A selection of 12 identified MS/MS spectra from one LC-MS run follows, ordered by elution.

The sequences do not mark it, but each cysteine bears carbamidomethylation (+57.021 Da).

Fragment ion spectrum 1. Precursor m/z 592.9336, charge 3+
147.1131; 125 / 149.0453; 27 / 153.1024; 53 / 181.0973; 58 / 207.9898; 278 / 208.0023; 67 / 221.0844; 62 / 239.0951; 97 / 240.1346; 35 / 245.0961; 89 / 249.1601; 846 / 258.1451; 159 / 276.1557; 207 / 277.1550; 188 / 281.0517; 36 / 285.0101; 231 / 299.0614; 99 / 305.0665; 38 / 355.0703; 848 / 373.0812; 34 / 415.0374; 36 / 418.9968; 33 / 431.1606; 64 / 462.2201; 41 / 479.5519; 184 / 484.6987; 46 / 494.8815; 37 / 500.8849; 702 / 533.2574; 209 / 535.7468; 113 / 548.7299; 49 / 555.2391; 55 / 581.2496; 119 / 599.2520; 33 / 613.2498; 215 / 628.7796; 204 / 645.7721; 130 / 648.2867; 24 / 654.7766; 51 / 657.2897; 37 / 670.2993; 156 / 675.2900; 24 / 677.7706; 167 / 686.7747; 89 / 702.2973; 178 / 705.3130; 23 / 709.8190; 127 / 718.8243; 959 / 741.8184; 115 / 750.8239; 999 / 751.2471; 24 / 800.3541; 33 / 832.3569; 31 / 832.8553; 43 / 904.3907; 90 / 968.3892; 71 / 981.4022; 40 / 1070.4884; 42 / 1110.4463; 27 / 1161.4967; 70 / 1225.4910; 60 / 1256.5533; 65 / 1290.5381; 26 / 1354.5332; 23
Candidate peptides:
- IYPM[Oxidation]GEHREDAGEEK (prob. 99%)
Modifications: oxidation on M4
Molecular formula: C74H113N21O28S
Precursor error: +0.3 ppm
Explained intensity: 59%
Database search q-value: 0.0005
Peak identities: y1 = 147.1131 | a2 = 249.1601 | y2-18 = 258.1451 | y2 = 276.1557 | b2 = 277.1550 | int. PM[Oxidation]GE = 431.1606 | y4 = 462.2201 | y13^3 = 500.8849 | y5 = 533.2574 | y9^2 = 535.7468 | y14^3 = 555.2391 | y11^2 = 628.7796 | y6 = 648.2867 | y12-64^2 = 670.2993 | y12^2 = 702.2973 | y13-64^2 = 718.8243 | y13-18^2 = 741.8184 | y13^2 = 750.8239 | y14-64^2 = 800.3541 | y14^2 = 832.3569 | y14^2 13C = 832.8553 | y9 = 1070.4884 | y11 = 1256.5533

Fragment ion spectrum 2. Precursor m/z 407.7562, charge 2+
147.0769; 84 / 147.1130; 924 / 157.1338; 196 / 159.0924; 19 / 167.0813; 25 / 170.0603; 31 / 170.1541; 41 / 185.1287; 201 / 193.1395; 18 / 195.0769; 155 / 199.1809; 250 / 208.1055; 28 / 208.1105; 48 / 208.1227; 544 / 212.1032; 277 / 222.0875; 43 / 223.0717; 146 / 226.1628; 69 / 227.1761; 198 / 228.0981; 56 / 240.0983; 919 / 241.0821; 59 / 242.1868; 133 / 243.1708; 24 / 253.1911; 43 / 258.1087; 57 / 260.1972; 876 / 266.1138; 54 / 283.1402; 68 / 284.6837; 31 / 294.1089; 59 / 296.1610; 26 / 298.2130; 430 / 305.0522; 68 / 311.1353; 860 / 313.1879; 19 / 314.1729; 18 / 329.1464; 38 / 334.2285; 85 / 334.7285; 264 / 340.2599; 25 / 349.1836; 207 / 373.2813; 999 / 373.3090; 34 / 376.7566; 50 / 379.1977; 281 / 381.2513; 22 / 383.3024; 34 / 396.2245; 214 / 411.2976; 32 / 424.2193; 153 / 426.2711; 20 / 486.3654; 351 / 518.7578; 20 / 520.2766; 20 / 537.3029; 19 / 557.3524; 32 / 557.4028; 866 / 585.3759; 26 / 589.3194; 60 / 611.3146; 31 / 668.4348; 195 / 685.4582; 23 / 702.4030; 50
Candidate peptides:
- EQAILLK (prob. 99%)
Modifications: none
Molecular formula: C37H67N9O11
Precursor error: +2.3 ppm
Explained intensity: 70%
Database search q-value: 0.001
Peak identities: y1 = 147.1130 | int. AI-28 = 157.1338 | int. AI = 185.1287 | int. IL-28 = 199.1809 | int. IL = 227.1761 | b2-18 = 240.0983 | b2-17 = 241.0821 | y2-18 = 242.1868 | y2-17 = 243.1708 | b2 = 258.1087 | y2 = 260.1972 | int. AIL = 298.2130 | b3-18 = 311.1353 | int. QAI = 313.1879 | b3 = 329.1464 | int. ILL = 340.2599 | y3 = 373.2813 | int. AILL = 411.2976 | b4-18 = 424.2193 | int. QAIL = 426.2711 | y4 = 486.3654 | b5-18 = 537.3029 | y5 = 557.4028 | y6-17 = 668.4348 | y6 = 685.4582

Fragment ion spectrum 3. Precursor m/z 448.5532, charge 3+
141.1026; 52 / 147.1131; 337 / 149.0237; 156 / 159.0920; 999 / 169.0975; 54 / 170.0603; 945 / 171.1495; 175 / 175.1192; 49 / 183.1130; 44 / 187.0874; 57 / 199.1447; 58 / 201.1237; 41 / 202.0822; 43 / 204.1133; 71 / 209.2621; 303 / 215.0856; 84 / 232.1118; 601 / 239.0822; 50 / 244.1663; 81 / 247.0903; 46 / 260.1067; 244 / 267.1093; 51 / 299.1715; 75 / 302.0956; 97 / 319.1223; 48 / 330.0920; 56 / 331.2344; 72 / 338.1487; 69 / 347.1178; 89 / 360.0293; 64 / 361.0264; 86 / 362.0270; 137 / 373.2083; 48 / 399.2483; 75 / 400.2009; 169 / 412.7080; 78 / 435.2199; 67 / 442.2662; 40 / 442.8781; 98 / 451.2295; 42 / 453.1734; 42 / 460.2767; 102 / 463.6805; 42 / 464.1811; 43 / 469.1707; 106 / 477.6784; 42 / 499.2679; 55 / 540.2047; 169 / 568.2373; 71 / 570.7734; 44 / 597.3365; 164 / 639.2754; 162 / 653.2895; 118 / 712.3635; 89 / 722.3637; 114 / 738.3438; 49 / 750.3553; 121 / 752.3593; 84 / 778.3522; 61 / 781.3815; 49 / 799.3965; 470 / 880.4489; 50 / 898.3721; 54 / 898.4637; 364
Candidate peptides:
- WCVVSDHEAIK (prob. 99%)
Modifications: only the fixed ones
Molecular formula: C59H90N16O18S
Precursor error: +2.8 ppm
Explained intensity: 41%
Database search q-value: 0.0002
Peak identities: y1 = 147.1131 | Imm-W = 159.0920 | y5^2 = 299.1715 | a2 = 319.1223 | y3 = 331.2344 | int. HEA = 338.1487 | b2 = 347.1178 | y7^2 = 400.2009 | y4-18 = 442.2662 | precursor-17^3 = 442.8781 | int. HEAI = 451.2295 | int. DHEA = 453.1734 | y4 = 460.2767 | int. SDHE = 469.1707 | y9^2 = 499.2679 | y10-17^2 = 570.7734 | y5 = 597.3365 | y6 = 712.3635 | y7-18 = 781.3815 | y7 = 799.3965 | y8-18 = 880.4489 | y8 = 898.4637

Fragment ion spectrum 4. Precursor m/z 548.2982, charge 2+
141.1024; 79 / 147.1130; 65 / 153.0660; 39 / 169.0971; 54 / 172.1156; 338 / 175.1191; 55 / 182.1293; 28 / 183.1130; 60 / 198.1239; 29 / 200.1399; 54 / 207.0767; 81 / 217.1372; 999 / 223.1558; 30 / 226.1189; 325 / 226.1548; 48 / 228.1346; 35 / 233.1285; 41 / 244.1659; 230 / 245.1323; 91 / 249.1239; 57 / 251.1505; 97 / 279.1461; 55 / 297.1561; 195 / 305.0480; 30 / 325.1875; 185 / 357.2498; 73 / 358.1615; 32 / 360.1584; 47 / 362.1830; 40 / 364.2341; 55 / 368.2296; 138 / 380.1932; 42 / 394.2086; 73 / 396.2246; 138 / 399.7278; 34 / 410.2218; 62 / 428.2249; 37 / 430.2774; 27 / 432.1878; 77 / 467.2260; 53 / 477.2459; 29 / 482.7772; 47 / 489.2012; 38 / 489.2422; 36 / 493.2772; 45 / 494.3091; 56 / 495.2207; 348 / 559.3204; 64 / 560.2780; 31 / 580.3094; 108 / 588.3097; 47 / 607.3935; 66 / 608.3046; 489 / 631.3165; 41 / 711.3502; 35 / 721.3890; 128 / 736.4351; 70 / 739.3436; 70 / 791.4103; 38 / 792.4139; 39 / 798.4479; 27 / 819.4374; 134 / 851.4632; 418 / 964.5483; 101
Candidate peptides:
- MIDELHLPK (prob. 99%)
Modifications: none
Molecular formula: C49H82N12O14S
Precursor error: +2.2 ppm
Explained intensity: 45%
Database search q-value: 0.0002
Peak identities: y1 = 147.1130 | a2 = 217.1372 | y2-18 = 226.1548 | y2 = 244.1659 | b2 = 245.1323 | y3 = 357.2498 | int. IDE = 358.1615 | b3 = 360.1584 | int. ELH-18 = 362.1830 | int. LHL = 364.2341 | int. ELH = 380.1932 | y8^2 = 482.7772 | b4 = 489.2012 | int. ELHL = 493.2772 | y4 = 494.3091 | int. DELH = 495.2207 | y5 = 607.3935 | a6 = 711.3502 | y6 = 736.4351 | b6 = 739.3436 | y7 = 851.4632 | y8 = 964.5483

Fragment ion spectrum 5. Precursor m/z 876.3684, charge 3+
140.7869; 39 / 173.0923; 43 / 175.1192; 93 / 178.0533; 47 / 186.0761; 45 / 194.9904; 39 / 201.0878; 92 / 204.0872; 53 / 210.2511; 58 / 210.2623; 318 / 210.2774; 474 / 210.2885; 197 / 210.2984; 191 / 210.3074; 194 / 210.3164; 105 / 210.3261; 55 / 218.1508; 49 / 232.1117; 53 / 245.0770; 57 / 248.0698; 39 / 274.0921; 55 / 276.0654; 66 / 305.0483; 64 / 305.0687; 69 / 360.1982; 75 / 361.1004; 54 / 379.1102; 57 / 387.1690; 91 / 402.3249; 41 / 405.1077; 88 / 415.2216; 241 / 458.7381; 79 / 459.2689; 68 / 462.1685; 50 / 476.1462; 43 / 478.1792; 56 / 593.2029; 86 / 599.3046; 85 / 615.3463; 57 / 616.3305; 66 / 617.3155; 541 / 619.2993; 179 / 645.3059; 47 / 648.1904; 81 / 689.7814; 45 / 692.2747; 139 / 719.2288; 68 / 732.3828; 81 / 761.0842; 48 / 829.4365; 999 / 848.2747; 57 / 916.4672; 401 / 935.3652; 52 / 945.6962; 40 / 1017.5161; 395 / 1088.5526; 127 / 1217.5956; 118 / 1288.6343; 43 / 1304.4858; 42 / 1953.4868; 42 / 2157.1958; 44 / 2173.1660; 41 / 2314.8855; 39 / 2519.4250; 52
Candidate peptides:
- MSCVDVNECDEAEATSPLCVNAR (prob. 99%)
Modifications: only the fixed ones
Molecular formula: C102H167N31O42S4
Precursor error: +2.5 ppm
Explained intensity: 51%
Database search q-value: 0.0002
Peak identities: int. AT = 173.0923 | y1 = 175.1192 | int. EA = 201.0878 | int. DE = 245.0770 | int. SC = 248.0698 | int. CD = 276.0654 | y3 = 360.1982 | b3-18 = 361.1004 | b3 = 379.1102 | int. ECD = 405.1077 | y7^2 = 415.2216 | y8^2 = 458.7381 | y4 = 459.2689 | int. SCVD = 462.1685 | int. CDEA = 476.1462 | b4 = 478.1792 | b5 = 593.2029 | y5 = 619.2993 | b6 = 692.2747 | y6 = 732.3828 | y7 = 829.4365 | y8 = 916.4672 | b8 = 935.3652 | y9 = 1017.5161 | y10 = 1088.5526 | y11 = 1217.5956 | y12 = 1288.6343

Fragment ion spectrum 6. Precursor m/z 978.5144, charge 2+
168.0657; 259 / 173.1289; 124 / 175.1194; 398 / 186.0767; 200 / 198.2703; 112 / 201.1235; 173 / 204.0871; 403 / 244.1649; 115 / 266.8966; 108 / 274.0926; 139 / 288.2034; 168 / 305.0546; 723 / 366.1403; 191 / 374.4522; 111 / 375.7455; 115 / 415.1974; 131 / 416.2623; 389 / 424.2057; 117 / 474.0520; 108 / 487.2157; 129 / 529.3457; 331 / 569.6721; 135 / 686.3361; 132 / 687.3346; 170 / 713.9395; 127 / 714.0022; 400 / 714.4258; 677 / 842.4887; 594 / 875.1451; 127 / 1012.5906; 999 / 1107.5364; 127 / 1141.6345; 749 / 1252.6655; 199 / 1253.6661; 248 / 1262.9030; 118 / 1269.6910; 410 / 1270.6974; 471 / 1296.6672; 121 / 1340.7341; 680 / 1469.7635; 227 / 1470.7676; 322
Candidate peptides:
- VTGTQEAQEGLQGQLGALR (prob. 99%)
Modifications: none
Molecular formula: C81H138N26O30
Precursor error: +3.6 ppm
Explained intensity: 63%
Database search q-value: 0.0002
Peak identities: a2 = 173.1289 | y1 = 175.1194 | b2 = 201.1235 | y2 = 288.2034 | y4 = 416.2623 | y5 = 529.3457 | b7 = 687.3346 | y7 = 714.4258 | y8 = 842.4887 | y10 = 1012.5906 | y11 = 1141.6345 | y12-17 = 1252.6655 | y12-17 13C = 1253.6661 | y12 = 1269.6910 | y12 13C = 1270.6974 | y13 = 1340.7341 | y14 = 1469.7635 | y14 13C = 1470.7676

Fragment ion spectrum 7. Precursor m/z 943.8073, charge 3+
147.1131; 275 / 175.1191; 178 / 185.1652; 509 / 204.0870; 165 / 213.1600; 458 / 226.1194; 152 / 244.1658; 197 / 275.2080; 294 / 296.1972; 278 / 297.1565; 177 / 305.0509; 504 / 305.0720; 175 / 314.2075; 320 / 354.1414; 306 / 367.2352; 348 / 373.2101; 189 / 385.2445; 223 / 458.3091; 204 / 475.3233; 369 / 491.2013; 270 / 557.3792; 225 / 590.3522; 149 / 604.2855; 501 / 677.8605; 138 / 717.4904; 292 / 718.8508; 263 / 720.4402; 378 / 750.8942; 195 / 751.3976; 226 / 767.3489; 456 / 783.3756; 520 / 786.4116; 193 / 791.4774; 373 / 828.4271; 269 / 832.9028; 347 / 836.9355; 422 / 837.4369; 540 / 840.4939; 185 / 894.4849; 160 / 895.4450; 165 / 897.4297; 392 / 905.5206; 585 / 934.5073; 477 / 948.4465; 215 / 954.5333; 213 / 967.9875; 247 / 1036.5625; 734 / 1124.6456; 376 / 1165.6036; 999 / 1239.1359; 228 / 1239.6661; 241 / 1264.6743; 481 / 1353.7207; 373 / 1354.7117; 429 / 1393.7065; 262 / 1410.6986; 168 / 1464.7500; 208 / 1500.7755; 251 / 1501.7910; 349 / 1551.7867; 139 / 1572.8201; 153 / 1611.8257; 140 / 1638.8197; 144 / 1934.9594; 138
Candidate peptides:
- SEHHLYKPQASSAEVEMNAYVVLAR (prob. 99%)
Modifications: none
Molecular formula: C124H193N35O39S
Precursor error: +3.0 ppm
Explained intensity: 50%
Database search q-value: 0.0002
Peak identities: y1 = 175.1191 | int. VL-28 = 185.1652 | int. VL = 213.1600 | int. PQ = 226.1194 | int. PQA = 297.1565 | b3 = 354.1414 | y4 = 458.3091 | b4 = 491.2013 | y5 = 557.3792 | b5 = 604.2855 | b13^2 = 718.8508 | y6 = 720.4402 | b6 = 767.3489 | b14^2 = 783.3756 | y7 = 791.4774 | b15^2 = 832.9028 | b7 = 895.4450 | b16^2 = 897.4297 | y8 = 905.5206 | y18^2 = 967.9875 | y9 = 1036.5625 | y10 = 1165.6036 | y11 = 1264.6743 | y12 = 1393.7065 | y13 = 1464.7500 | y14 = 1551.7867 | y15 = 1638.8197 | y18 = 1934.9594

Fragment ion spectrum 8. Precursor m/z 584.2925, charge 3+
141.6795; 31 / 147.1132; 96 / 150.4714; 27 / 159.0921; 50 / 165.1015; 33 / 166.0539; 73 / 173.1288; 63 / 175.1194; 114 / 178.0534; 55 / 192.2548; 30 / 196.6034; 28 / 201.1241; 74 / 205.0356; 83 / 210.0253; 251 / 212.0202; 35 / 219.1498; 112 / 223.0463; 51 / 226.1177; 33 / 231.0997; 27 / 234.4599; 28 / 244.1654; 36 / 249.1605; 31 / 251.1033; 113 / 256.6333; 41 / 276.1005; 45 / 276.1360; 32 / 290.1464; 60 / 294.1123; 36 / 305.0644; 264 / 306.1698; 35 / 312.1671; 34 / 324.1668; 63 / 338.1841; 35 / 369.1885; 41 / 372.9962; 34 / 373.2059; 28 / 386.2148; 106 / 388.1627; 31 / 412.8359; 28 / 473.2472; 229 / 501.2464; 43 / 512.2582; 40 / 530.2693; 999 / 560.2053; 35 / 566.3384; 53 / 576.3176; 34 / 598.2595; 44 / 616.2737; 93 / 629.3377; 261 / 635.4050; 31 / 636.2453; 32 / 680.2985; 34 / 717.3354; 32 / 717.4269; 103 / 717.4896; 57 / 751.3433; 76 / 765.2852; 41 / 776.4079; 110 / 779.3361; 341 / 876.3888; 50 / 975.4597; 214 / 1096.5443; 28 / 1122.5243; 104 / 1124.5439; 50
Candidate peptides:
- DYLSHYPVFVGSGPGR (prob. 99%)
Modifications: none
Molecular formula: C81H115N21O23
Precursor error: +4.7 ppm
Explained intensity: 60%
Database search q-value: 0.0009
Peak identities: y3^2 = 165.1015 | int. LS-28 = 173.1288 | y1 = 175.1194 | int. LS = 201.1241 | a2 = 251.1033 | y6-18^2 = 256.6333 | y7-18^2 = 306.1698 | y3-17 = 312.1671 | int. LSH = 338.1841 | y4-17 = 369.1885 | y4 = 386.2148 | int. SHY = 388.1627 | y5 = 473.2472 | int. YLSH = 501.2464 | y6-18 = 512.2582 | y6 = 530.2693 | b5-18 = 598.2595 | b5 = 616.2737 | y7 = 629.3377 | a6 = 751.3433 | y8 = 776.4079 | b6 = 779.3361 | b7 = 876.3888 | b8 = 975.4597 | b9 = 1122.5243

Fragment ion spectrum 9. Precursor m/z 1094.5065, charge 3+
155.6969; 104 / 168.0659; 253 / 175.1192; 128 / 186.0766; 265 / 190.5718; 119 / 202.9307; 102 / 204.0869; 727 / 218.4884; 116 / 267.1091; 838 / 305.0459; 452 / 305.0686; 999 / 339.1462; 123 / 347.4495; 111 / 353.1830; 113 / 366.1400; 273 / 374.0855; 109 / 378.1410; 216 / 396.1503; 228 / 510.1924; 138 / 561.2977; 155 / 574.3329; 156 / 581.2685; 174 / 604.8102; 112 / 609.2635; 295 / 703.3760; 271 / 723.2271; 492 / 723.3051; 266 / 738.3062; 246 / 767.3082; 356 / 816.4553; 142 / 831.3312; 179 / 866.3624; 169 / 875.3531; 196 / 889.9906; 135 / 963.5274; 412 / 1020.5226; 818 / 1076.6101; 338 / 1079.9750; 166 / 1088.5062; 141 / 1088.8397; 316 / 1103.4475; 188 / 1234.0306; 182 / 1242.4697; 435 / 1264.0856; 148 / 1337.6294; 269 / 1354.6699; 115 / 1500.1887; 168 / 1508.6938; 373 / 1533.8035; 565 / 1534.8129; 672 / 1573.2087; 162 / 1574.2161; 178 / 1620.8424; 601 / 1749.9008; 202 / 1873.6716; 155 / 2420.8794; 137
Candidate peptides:
- HEENVEQSCEPGHQSPSCILFIENLTAR (prob. 99%)
Modifications: only the fixed ones
Molecular formula: C137H213N41O49S2
Precursor error: +3.0 ppm
Explained intensity: 53%
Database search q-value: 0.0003
Peak identities: y1 = 175.1192 | b2 = 267.1091 | b3-18 = 378.1410 | b3 = 396.1503 | b4 = 510.1924 | y5 = 574.3329 | a5 = 581.2685 | b5 = 609.2635 | y6 = 703.3760 | b6 = 738.3062 | b13^2 = 767.3082 | y7 = 816.4553 | b14^2 = 831.3312 | b7 = 866.3624 | y8 = 963.5274 | y18^2 = 1020.5226 | y9 = 1076.6101 | precursor-18^3 = 1088.5062 | precursor-17^3 = 1088.8397 | b19^2 = 1103.4475 | b10 = 1242.4697 | y22-17^2 = 1264.0856 | y13 = 1533.8035 | y13 13C = 1534.8129 | y14 = 1620.8424

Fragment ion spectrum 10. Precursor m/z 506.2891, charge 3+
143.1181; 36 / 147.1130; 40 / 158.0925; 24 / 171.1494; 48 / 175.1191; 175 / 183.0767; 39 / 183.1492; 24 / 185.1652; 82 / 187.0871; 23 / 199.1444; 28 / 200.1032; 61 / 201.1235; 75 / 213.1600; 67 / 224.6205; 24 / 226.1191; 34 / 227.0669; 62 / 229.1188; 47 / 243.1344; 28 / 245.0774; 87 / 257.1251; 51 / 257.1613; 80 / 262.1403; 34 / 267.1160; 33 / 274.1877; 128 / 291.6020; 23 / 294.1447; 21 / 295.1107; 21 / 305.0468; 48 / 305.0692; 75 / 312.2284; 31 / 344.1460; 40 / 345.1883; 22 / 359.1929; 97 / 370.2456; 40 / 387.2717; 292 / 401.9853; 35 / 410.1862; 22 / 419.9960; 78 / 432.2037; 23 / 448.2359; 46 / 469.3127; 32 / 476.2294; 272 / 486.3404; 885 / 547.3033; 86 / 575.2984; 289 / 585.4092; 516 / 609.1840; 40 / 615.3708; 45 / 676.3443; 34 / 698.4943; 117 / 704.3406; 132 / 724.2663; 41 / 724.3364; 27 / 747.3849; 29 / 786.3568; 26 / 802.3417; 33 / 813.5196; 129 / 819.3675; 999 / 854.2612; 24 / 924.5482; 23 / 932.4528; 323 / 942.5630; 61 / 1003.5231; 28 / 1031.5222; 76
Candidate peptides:
- RSTMVEDLVVLVR (prob. 99%)
Modifications: none
Molecular formula: C65H117N19O20S
Precursor error: +0.8 ppm
Explained intensity: 83%
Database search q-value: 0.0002
Peak identities: y1-17 = 158.0925 | int. VV-28 = 171.1494 | y1 = 175.1191 | int. LV-28 = 185.1652 | int. VV = 199.1444 | int. VE-28 = 201.1235 | int. LV = 213.1600 | int. ED-18 = 227.0669 | int. VE = 229.1188 | int. ED = 245.0774 | y2-17 = 257.1613 | y2 = 274.1877 | int. LVV = 312.2284 | int. VED = 344.1460 | b3 = 345.1883 | y3-17 = 370.2456 | y3 = 387.2717 | b7^2 = 410.1862 | a4 = 448.2359 | y4-17 = 469.3127 | b4 = 476.2294 | y4 = 486.3404 | a5 = 547.3033 | b5 = 575.2984 | y5 = 585.4092 | a6 = 676.3443 | y6 = 698.4943 | b6 = 704.3406 | b7-17 = 802.3417 | y7 = 813.5196 | b7 = 819.3675 | y8-18 = 924.5482 | b8 = 932.4528 | y8 = 942.5630 | a9 = 1003.5231 | b9 = 1031.5222

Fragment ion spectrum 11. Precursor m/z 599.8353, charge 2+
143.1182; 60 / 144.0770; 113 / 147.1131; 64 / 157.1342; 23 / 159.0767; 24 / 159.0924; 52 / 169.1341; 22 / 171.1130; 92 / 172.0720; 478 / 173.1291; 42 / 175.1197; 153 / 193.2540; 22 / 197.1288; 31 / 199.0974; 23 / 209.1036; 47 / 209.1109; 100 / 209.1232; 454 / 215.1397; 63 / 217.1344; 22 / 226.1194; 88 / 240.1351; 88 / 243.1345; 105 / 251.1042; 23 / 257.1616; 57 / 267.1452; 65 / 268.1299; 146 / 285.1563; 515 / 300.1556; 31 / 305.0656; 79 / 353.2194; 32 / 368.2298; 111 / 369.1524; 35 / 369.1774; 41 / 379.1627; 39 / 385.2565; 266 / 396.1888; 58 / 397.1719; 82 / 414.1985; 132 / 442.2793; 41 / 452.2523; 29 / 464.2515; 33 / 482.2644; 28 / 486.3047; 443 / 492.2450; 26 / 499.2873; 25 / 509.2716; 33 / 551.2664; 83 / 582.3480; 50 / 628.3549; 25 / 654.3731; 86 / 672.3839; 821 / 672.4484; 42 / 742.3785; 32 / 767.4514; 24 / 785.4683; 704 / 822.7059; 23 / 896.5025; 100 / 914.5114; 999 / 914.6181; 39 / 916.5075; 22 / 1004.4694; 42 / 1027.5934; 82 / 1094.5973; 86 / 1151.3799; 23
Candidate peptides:
- NGLELWTPLR (prob. 99%)
Modifications: none
Molecular formula: C55H87N15O15
Precursor error: +4.5 ppm
Explained intensity: 75%
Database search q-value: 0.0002
Peak identities: int. GL-28 = 143.1182 | a2 = 144.0770 | Imm-W = 159.0924 | int. GL = 171.1130 | b2 = 172.0720 | y1 = 175.1197 | int. LE-28 = 215.1397 | int. LE = 243.1345 | a3 = 257.1616 | b3-18 = 267.1452 | b3-17 = 268.1299 | b3 = 285.1563 | int. GLE = 300.1556 | y3-17 = 368.2298 | y3 = 385.2565 | b4-18 = 396.1888 | b4-17 = 397.1719 | b4 = 414.1985 | y4 = 486.3047 | b5-18 = 509.2716 | y5-18 = 654.3731 | y5 = 672.3839 | y6-18 = 767.4514 | y6 = 785.4683 | y7-18 = 896.5025 | y7 = 914.5114 | y8 = 1027.5934

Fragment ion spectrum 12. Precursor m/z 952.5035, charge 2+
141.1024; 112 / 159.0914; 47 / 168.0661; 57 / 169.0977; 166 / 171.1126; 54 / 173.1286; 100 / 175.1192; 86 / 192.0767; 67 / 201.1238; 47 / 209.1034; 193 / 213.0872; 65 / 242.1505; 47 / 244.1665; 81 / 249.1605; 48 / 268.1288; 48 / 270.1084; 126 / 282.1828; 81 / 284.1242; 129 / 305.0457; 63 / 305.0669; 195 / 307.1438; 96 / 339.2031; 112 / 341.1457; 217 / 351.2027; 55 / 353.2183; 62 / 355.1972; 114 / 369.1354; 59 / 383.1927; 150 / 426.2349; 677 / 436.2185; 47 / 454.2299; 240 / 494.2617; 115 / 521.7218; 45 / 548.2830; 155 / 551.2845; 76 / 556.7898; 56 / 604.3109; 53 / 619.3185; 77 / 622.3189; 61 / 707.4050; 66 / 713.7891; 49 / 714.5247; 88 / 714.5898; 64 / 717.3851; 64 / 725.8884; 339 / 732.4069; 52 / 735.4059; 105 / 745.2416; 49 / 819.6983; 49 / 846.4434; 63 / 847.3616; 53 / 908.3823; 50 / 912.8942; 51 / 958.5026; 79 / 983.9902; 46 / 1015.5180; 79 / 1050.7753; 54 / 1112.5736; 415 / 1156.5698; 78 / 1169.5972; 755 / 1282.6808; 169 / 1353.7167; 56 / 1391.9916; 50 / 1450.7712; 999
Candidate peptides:
- APDGLPALGPGPELAPFER (prob. 99%)
Modifications: none
Molecular formula: C87H134N22O26
Precursor error: +4.5 ppm
Explained intensity: 73%
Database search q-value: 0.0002
Peak identities: a2 = 141.1024 | b2 = 169.0977 | int. GL = 171.1126 | y1 = 175.1192 | int. PD = 213.0872 | int. ALG = 242.1505 | int. PDG = 270.1084 | int. LPA = 282.1828 | b3 = 284.1242 | int. GLPA = 339.2031 | b4 = 341.1457 | int. PDGL = 383.1927 | a5 = 426.2349 | b5-18 = 436.2185 | b5 = 454.2299 | int. PGPEL = 494.2617 | y4 = 548.2830 | b6 = 551.2845 | y10^2 = 556.7898 | b7-18 = 604.3109 | y5 = 619.3185 | b7 = 622.3189 | a8 = 707.4050 | y14^2 = 725.8884 | y6 = 732.4069 | b8 = 735.4059 | y8 = 958.5026 | y9 = 1015.5180 | y10 = 1112.5736 | y11 = 1169.5972 | y12 = 1282.6808 | y13 = 1353.7167 | y14 = 1450.7712

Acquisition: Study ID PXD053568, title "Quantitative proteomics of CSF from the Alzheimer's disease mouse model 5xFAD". The sample under study is from Mus musculus. Digest: trypsin. Spectra were recorded on Q Exactive HF using HCD fragmentation.